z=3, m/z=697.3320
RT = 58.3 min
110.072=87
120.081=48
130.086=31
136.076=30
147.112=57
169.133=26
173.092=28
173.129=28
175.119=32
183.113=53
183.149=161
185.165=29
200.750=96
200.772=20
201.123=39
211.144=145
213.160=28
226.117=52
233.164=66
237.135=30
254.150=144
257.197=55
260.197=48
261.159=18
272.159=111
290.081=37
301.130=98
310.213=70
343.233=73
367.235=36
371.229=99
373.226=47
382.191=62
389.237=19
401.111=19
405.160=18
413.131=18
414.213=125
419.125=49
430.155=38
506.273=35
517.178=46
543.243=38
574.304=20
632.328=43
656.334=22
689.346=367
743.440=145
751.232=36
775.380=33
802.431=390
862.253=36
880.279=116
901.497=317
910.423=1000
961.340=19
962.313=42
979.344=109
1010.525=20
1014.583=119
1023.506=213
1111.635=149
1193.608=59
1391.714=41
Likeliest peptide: MSNEC(cam)EEVPLVIGNEEIK, 0.99
Monoisotopic mass: 2088.9708 Da | Bonds covered: 11 of 17 | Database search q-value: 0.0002 | Organism: Apis mellifera | Measured neutral mass: 2088.974 Da
Fragment annotation:
110.072=87 <none>
120.081=48 <none>
130.086=31 <y1-NH3+>
136.076=30 <none>
147.112=57 <y1+>
169.133=26 <none>
173.092=28 <none>
173.129=28 <none>
175.119=32 <none>
183.113=53 <none>
183.149=161 <none>
185.165=29 <none>
200.750=96 <none>
200.772=20 <none>
201.123=39 <none>
211.144=145 <none>
213.160=28 <none>
226.117=52 <none>
233.164=66 <none>
237.135=30 <none>
254.150=144 <none>
257.197=55 <none>
260.197=48 <y2+>
261.159=18 <none>
272.159=111 <none>
290.081=37 <none>
301.130=98 <none>
310.213=70 <int. VPL>
343.233=73 <none>
367.235=36 <none>
371.229=99 <y3-H2O+>
373.226=47 <none>
382.191=62 <none>
389.237=19 <y3+>
401.111=19 <int. EC(cam)E-H2O>
405.160=18 <none>
413.131=18 <none>
414.213=125 <none>
419.125=49 <int. EC(cam)E>
430.155=38 <int. GNEE>
506.273=35 <none>
517.178=46 <none>
543.243=38 <none>
574.304=20 <none>
632.328=43 <y5+>
656.334=22 <none>
689.346=367 <y6+>
743.440=145 <none>
751.232=36 <b6+>
775.380=33 <none>
802.431=390 <y7+>
862.253=36 <none>
880.279=116 <b7+>
901.497=317 <y8+>
910.423=1000 <none>
961.340=19 <b8-H2O+>
962.313=42 <b8-NH3+>
979.344=109 <b8+>
1010.525=20 <none>
1014.583=119 <y9+>
1023.506=213 <none>
1111.635=149 <y10+>
1193.608=59 <none>
1391.714=41 <none>

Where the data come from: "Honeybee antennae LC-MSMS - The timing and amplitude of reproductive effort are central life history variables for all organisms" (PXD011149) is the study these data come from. The sample was prepared from Apis mellifera. The enzyme used for digestion was trypsin. Spectra were acquired on Q Exactive.